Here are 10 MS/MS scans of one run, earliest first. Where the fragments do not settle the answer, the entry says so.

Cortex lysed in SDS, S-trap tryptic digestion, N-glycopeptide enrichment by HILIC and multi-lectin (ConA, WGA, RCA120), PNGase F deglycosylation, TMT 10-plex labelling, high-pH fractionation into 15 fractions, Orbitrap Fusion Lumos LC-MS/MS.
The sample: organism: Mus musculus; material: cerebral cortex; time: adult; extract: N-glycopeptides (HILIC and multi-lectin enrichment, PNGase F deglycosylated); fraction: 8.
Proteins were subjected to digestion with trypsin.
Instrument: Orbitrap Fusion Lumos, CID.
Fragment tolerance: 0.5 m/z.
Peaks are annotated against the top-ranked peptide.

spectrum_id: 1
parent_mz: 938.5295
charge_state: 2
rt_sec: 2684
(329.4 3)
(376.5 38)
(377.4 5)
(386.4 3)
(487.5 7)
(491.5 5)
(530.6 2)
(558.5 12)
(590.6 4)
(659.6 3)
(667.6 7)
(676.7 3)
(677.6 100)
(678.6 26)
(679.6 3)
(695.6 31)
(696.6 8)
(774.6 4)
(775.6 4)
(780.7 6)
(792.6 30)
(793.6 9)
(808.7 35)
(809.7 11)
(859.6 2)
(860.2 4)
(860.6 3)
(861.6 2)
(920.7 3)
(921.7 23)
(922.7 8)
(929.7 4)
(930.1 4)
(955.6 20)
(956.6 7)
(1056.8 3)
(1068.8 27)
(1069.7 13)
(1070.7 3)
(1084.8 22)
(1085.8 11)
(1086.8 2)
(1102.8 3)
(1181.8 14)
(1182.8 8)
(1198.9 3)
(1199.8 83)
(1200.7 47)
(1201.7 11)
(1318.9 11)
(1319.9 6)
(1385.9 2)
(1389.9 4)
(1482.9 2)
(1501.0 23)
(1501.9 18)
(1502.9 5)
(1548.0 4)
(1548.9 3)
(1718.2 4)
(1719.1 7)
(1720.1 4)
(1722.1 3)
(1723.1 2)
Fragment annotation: y_1 (376.5) | y_2 (491.5) | y_3 (590.6) | y_4 (677.6) | y_5 (792.6) | y_6 (955.6) | y_7 (1068.8) | y_8 (1181.8) | y_9 (1318.9) | y_10 (1389.9) | y_12 (1548.0) | b_1 (329.4) | b_2 (386.4) | b_3 (487.5) | b_4 (558.5) | b_5 (695.6) | b_6 (808.7) | b_7 (921.7) | b_8 (1084.8) | b_9 (1199.8) | b_11 (1385.9) | b_12 (1501.0) | y_4-H2O (659.6) | y_5-NH3 (775.6) | b_12-H2O (1482.9) | a_4 (530.6) | a_5 (667.6) | a_6 (780.7) | a_8 (1056.8) | p-H2O 2+ (929.7) | y_1 isotope (377.4) | y_4 isotope (678.6) | b_5 isotope (696.6) | y_5 isotope (793.6) | b_6 isotope (809.7) | b_7 isotope (922.7) | y_6 isotope (956.6) | y_7 isotope (1069.7) | b_8 isotope (1085.8) | b_9 isotope (1200.7) | y_9 isotope (1319.9) | b_12 isotope (1501.9) | y_12 isotope (1548.9)
ID: (tmt)-VGTAHIIYN(deam)SVDK(tmt) (0.98)

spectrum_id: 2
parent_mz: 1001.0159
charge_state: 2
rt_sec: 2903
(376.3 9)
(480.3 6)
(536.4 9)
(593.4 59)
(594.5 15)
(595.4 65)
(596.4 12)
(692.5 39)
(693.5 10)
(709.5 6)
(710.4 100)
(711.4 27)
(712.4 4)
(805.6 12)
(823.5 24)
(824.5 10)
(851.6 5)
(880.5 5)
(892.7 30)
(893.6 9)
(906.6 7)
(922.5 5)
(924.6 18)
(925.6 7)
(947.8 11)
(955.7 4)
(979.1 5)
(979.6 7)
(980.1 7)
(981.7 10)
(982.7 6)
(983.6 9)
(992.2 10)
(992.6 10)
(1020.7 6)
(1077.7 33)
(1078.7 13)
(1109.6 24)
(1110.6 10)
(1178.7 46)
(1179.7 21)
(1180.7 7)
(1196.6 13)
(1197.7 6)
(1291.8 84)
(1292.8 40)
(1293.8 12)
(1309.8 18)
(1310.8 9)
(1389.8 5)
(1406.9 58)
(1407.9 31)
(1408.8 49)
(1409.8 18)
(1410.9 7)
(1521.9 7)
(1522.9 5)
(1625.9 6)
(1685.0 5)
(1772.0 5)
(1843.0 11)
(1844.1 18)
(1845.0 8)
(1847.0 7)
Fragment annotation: y_1 (376.3) | y_2 (536.4) | y_3 (593.4) | y_4 (692.5) | y_5 (805.6) | y_6 (892.7) | y_7 (1020.7) | y_8 (1077.7) | y_9 (1178.7) | y_10 (1291.8) | y_11 (1406.9) | y_12 (1521.9) | y_13 (1685.0) | b_2 (480.3) | b_3 (595.4) | b_4 (710.4) | b_5 (823.5) | b_6 (924.6) | b_7 (981.7) | b_8 (1109.6) | b_9 (1196.6) | b_10 (1309.8) | b_11 (1408.8) | b_13 (1625.9) | y_11-NH3 (1389.8) | b_6-H2O (906.6) | p-H2O 2+ (992.2) | y_3 isotope (594.5) | b_3 isotope (596.4) | y_4 isotope (693.5) | b_4 isotope (711.4) | b_5 isotope (824.5) | y_6 isotope (893.6) | b_6 isotope (925.6) | b_7 isotope (982.7) | y_8 isotope (1078.7) | b_8 isotope (1110.6) | y_9 isotope (1179.7) | b_9 isotope (1197.7) | y_10 isotope (1292.8) | b_10 isotope (1310.8) | y_11 isotope (1407.9) | b_11 isotope (1409.8) | y_12 isotope (1522.9)
ID: (tmt)-SYDN(deam)ITGQSIVGC(cam)K(tmt) (0.98)

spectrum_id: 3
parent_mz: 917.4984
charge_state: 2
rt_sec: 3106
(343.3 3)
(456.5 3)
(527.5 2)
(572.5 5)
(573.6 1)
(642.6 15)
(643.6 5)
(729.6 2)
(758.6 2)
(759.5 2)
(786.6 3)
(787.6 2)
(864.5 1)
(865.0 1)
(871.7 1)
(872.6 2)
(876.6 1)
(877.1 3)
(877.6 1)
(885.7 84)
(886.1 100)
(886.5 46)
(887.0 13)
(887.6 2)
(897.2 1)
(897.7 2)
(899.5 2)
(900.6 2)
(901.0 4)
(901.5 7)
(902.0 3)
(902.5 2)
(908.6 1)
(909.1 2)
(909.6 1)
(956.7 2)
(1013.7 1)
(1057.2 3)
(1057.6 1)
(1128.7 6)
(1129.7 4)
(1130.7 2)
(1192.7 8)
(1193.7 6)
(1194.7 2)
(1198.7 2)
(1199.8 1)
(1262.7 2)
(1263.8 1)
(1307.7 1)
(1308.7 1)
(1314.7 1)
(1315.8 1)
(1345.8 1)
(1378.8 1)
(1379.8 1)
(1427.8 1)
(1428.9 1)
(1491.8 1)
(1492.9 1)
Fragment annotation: y_5 (572.5) | y_7 (758.6) | y_11 (1192.7) | b_1 (343.3) | b_2 (456.5) | b_4 (642.6) | b_10 (1262.7) | y_5 isotope (573.6) | b_4 isotope (643.6) | y_11 isotope (1193.7) | b_10 isotope (1263.8)
ID: (tmt)-LLAN(deam)SSM(ox)LGEGQVLR (0.80); alternatively something else (0.20)

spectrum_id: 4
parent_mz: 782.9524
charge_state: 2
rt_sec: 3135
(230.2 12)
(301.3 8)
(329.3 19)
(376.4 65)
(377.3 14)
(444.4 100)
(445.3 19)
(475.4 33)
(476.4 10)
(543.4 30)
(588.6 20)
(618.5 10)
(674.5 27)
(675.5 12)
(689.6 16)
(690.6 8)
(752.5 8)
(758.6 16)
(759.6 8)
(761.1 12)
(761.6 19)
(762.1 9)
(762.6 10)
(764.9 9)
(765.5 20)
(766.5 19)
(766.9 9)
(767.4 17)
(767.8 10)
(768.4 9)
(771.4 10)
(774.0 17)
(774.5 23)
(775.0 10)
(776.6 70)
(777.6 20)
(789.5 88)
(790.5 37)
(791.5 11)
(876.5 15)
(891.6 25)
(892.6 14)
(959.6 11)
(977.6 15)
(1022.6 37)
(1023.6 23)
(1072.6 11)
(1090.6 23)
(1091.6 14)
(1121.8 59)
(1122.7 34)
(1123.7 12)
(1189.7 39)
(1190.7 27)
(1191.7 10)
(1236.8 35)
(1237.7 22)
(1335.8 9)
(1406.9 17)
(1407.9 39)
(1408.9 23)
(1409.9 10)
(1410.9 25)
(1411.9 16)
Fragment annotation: y_1 (376.4) | y_2 (475.4) | y_3 (588.6) | y_4 (689.6) | y_5 (776.6) | y_6 (891.6) | y_7 (1022.6) | y_8 (1121.8) | y_9 (1236.8) | b_1 (329.3) | b_2 (444.4) | b_3 (543.4) | b_4 (674.5) | b_5 (789.5) | b_6 (876.5) | b_7 (977.6) | b_8 (1090.6) | b_9 (1189.7) | y_5-H2O (758.6) | b_5-H2O (771.4) | b_7-H2O (959.6) | b_8-H2O (1072.6) | a_1 (301.3) | p-H2O 2+ (774.0) | y_1 isotope (377.3) | b_2 isotope (445.3) | y_2 isotope (476.4) | b_4 isotope (675.5) | y_4 isotope (690.6) | y_5 isotope (777.6) | b_5 isotope (790.5) | y_6 isotope (892.6) | y_7 isotope (1023.6) | b_8 isotope (1091.6) | y_8 isotope (1122.7) | b_9 isotope (1190.7) | y_9 isotope (1237.7)
ID: (tmt)-VDVMN(deam)STLVK(tmt) (0.99)

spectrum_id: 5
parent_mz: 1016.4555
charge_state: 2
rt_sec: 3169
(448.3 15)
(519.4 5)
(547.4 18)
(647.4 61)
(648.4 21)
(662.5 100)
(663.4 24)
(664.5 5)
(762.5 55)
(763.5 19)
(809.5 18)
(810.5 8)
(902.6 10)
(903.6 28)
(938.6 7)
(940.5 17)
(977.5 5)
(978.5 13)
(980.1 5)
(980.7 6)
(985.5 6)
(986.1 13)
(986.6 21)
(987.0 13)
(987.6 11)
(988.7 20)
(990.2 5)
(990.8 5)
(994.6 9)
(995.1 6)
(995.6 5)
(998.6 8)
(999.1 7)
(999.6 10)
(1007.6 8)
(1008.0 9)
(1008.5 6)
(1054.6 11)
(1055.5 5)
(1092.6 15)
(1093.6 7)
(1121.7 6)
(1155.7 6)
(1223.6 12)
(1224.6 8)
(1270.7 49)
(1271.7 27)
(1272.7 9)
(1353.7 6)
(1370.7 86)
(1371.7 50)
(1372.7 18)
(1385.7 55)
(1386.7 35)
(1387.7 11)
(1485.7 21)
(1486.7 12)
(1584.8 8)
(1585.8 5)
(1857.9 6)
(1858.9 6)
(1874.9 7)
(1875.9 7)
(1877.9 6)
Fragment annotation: y_5 (647.4) | y_6 (762.5) | y_8 (978.5) | y_9 (1092.6) | y_10 (1223.6) | y_11 (1370.7) | y_12 (1485.7) | y_13 (1584.8) | b_2 (448.3) | b_3 (547.4) | b_4 (662.5) | b_5 (809.5) | b_6 (940.5) | b_7 (1054.6) | b_8 (1155.7) | b_9 (1270.7) | b_10 (1385.7) | b_14 (1857.9) | y_11-NH3 (1353.7) | a_3 (519.4) | p-H2O 2+ (1007.6) | y_5 isotope (648.4) | b_4 isotope (663.4) | y_6 isotope (763.5) | b_5 isotope (810.5) | b_7 isotope (1055.5) | y_9 isotope (1093.6) | y_10 isotope (1224.6) | b_9 isotope (1271.7) | y_11 isotope (1371.7) | b_10 isotope (1386.7) | y_12 isotope (1486.7) | y_13 isotope (1585.8) | b_14 isotope (1858.9)
ID: (tmt)-SMVDFMNTDN(deam)FTSHR (0.99)

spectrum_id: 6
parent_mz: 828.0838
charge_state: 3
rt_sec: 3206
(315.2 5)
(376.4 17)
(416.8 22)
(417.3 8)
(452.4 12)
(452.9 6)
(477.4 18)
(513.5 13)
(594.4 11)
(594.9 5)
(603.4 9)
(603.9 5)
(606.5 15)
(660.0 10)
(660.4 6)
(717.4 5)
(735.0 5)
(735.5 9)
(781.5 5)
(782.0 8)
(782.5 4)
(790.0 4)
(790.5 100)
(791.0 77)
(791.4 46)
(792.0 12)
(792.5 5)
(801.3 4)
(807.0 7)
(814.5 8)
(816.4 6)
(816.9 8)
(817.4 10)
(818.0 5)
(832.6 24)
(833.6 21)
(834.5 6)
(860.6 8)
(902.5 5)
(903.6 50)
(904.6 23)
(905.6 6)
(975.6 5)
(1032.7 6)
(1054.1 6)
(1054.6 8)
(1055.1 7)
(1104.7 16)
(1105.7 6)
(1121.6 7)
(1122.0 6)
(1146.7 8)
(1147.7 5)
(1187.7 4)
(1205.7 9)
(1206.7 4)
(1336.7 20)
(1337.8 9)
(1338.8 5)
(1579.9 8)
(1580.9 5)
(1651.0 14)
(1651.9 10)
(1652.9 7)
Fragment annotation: y_1 (376.4) | y_2 (477.4) | y_3 (606.5) | y_4 (735.5) | y_5 (832.6) | y_5 2+ (416.8) | y_6 (903.6) | y_6 2+ (452.4) | y_7 (1032.7) | y_8 (1146.7) | b_3 (513.5) | b_6 (860.6) | b_7 (975.6) | b_8 (1104.7) | b_9 (1205.7) | b_9 2+ (603.4) | b_10 (1336.7) | b_12 (1579.9) | b_12 2+ (790.5) | b_13 (1651.0) | b_17 2+ (1054.1) | y_5-H2O (814.5) | b_9-H2O (1187.7) | b_9-H2O 2+ (594.4) | b_10-H2O 2+ (660.0) | b_12-H2O 2+ (781.5) | b_13-H2O 2+ (816.9) | y_6 isotope (904.6) | b_8 isotope (1105.7) | y_8 isotope (1147.7) | b_9 isotope (1206.7) | b_10 isotope (1337.8) | b_12 isotope (1580.9) | b_13 isotope (1651.9)
ID: (tmt)-AVISM(ox)LN(deam)ETMNEAPEETK(tmt) (0.98)

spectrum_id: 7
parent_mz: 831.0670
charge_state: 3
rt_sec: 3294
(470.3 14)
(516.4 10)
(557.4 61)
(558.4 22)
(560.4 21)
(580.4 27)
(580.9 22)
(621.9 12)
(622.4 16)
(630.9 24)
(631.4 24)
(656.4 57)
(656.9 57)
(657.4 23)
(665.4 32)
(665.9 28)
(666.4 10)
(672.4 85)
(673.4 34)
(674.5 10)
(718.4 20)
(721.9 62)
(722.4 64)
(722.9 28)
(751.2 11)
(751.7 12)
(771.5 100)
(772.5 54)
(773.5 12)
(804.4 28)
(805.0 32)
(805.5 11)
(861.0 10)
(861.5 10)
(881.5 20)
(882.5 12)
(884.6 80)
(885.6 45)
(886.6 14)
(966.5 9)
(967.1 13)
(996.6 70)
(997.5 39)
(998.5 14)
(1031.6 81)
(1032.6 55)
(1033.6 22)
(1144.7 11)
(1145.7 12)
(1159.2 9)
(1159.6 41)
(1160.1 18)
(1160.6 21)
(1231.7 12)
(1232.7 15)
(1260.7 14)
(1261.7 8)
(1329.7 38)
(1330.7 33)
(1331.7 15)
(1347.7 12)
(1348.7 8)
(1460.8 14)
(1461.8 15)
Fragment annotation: y_4 (470.3) | y_5 (557.4) | y_6 (672.4) | y_7 (771.5) | y_8 (884.6) | y_9 (1031.6) | y_9 2+ (516.4) | y_10 (1144.7) | y_11 (1231.7) | y_17 2+ (966.5) | b_3 (560.4) | b_5 (718.4) | b_6 (881.5) | b_7 (996.6) | b_8 (1159.6) | b_9 (1260.7) | b_10 (1347.7) | b_11 (1460.8) | b_12 2+ (804.4) | b_13 2+ (861.0) | b_19 2+ (1159.2) | b_10-H2O (1329.7) | b_10-H2O 2+ (665.4) | b_11-H2O 2+ (721.9) | y_5 isotope (558.4) | y_6 isotope (673.4) | y_7 isotope (772.5) | b_6 isotope (882.5) | y_8 isotope (885.6) | b_7 isotope (997.5) | y_9 isotope (1032.6) | b_9 isotope (1261.7) | b_10-H2O isotope (1330.7) | b_10 isotope (1348.7) | b_11 isotope (1461.8)
ID: (tmt)-NTDGTYN(deam)YTSLFLVN(deam)SSAHR (0.85); alternatively (tmt)-N(deam)TDGTYNYTSLFLVN(deam)SSAHR (0.05)

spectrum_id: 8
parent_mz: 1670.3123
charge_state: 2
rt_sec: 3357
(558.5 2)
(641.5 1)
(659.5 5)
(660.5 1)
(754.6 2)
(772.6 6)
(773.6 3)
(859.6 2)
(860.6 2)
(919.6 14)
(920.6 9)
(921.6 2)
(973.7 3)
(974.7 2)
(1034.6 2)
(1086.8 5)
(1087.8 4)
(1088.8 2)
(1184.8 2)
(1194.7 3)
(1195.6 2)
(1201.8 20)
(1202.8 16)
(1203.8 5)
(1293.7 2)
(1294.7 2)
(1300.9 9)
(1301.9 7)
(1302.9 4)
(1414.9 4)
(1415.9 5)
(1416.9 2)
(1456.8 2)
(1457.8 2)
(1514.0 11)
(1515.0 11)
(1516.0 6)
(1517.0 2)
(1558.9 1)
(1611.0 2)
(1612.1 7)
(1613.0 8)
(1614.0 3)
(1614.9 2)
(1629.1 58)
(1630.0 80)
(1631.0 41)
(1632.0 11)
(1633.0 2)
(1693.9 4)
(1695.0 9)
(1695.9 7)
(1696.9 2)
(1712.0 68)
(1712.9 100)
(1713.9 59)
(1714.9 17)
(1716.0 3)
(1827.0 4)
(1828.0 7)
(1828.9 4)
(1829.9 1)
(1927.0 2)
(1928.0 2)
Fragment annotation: y_9 (919.6) | y_10 (1034.6) | y_11 (1194.7) | y_12 (1293.7) | y_13 (1456.8) | y_16 (1712.0) | y_17 (1827.0) | b_3 (558.5) | b_4 (659.5) | b_5 (772.6) | b_6 (859.6) | b_7 (973.7) | b_8 (1086.8) | b_9 (1201.8) | b_10 (1300.9) | b_11 (1414.9) | b_12 (1514.0) | b_13 (1629.1) | y_16-H2O (1693.9) | y_16-NH3 (1695.0) | b_4-H2O (641.5) | b_5-H2O (754.6) | b_9-NH3 (1184.8) | b_13-NH3 (1612.1) | b_4 isotope (660.5) | b_5 isotope (773.6) | y_9 isotope (920.6) | b_7 isotope (974.7) | b_8 isotope (1087.8) | y_11 isotope (1195.6) | b_9 isotope (1202.8) | b_10 isotope (1301.9) | b_12 isotope (1515.0) | b_13-NH3 isotope (1613.0) | y_16-NH3 isotope (1695.9)
ID: (tmt)-SQLTISNLDVNVDPGTYVC(cam)N(deam)ATNAQGTTR (0.65); alternatively (tmt)-SQLTISNLDVNVDPGTYVC(cam)NATN(deam)AQGTTR (0.20); alternatively (tmt)-SQLTISNLDVNVDPGTYVC(cam)NATNAQ(deam)GTTR (0.05)

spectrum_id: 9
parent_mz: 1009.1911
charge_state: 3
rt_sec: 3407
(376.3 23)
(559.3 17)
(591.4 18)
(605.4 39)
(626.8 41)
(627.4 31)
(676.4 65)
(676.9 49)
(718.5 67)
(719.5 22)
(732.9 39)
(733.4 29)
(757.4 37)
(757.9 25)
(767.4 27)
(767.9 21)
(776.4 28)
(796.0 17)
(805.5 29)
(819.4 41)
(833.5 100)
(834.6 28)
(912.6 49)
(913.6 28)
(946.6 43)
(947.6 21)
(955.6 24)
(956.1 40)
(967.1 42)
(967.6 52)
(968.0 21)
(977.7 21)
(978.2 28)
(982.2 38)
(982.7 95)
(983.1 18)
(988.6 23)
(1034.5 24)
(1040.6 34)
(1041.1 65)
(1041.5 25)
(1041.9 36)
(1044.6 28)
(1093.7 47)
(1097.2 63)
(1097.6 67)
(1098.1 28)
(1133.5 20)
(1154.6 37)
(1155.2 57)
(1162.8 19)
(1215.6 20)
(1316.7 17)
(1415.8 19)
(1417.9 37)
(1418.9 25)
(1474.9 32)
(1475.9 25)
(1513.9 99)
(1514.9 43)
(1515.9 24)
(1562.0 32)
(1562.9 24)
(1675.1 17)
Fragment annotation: y_1 (376.3) | y_4 (718.5) | y_5 (833.5) | y_6 (946.6) | y_7 (1093.7) | y_10 (1417.9) | y_11 (1474.9) | y_12 (1562.0) | y_13 (1675.1) | b_3 (559.3) | b_5 (819.4) | b_7 (1044.6) | b_8 2+ (591.4) | b_9 2+ (626.8) | b_10 2+ (676.4) | b_11 2+ (732.9) | b_12 2+ (776.4) | b_16 2+ (967.1) | b_17 2+ (1040.6) | b_18 2+ (1097.2) | b_19 2+ (1154.6) | b_12-H2O 2+ (767.4) | b_13-H2O 2+ (796.0) | b_22-H2O 2+ (1316.7) | y_4 isotope (719.5) | y_5 isotope (834.6) | y_6 isotope (947.6) | y_10 isotope (1418.9) | y_11 isotope (1475.9) | y_12 isotope (1562.9)
ID: (tmt)-VDDEMPQHAVLSGPNLFIN(deam)NLN(deam)K(tmt) (0.60); alternatively (tmt)-VDDEMPQHAVLSGPNLFIN(deam)N(deam)LNK(tmt) (0.35)

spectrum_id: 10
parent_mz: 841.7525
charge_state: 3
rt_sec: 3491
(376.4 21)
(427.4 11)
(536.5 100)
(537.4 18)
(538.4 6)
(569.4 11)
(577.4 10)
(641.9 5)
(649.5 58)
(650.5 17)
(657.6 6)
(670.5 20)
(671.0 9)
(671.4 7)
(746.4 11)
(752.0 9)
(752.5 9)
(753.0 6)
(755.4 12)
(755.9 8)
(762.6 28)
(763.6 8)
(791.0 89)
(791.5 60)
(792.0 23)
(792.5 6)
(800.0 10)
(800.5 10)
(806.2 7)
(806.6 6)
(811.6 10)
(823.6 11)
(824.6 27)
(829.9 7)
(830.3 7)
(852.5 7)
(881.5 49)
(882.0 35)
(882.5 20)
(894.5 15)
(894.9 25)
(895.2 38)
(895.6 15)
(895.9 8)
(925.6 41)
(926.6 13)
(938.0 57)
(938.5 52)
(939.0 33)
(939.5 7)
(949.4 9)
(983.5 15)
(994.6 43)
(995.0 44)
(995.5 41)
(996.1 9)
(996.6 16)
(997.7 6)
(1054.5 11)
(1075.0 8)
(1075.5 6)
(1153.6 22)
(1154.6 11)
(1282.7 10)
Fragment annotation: y_1 (376.4) | y_2 (536.5) | y_3 (649.5) | y_4 (762.6) | y_5 (925.6) | y_6 (996.6) | b_5 (852.5) | b_6 (983.5) | b_7 (1054.5) | b_8 (1153.6) | b_8 2+ (577.4) | b_9 (1282.7) | b_9 2+ (641.9) | b_10 2+ (670.5) | b_13 2+ (800.0) | b_14 2+ (881.5) | b_15 2+ (938.0) | b_16 2+ (994.6) | b_12-H2O 2+ (755.4) | b_13-H2O 2+ (791.0) | y_2 isotope (537.4) | y_3 isotope (650.5) | y_4 isotope (763.6) | y_5 isotope (926.6) | y_6 isotope (997.7) | b_8 isotope (1154.6)
ID: (tmt)-DN(deam)QTYMAVEGSTAYLLC(cam)K(tmt) (0.80); alternatively (tmt)-DNQ(deam)TYMAVEGSTAYLLC(cam)K(tmt) (0.15)